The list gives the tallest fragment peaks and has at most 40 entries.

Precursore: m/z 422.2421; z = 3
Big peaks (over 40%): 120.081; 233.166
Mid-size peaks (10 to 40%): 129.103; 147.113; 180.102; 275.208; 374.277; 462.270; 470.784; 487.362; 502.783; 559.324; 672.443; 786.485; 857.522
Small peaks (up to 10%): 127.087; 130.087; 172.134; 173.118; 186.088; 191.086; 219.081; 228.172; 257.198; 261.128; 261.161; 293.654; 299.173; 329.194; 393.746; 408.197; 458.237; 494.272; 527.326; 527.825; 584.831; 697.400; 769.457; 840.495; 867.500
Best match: M[+15.9949]LFPWSLVKK - near certain
PTMs: oxidation on M1 | Formula: C62H97N13O13S | Calculated mass: 1263.7050 Da | Explained intensity: 47% | Bonds covered: 6 of 9 | Observed mass: 1263.704 Da
What each peak is:
147.113: y1
275.208: y2
374.277: y3
487.362: y4
857.522: y7
261.128: b2
408.197: b3
129.103: y1-18
130.087: y1-17
257.198: y2-18
840.495: y7-17
120.081: Imm-F

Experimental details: Material from Homo sapiens was analysed. These are HCD spectra.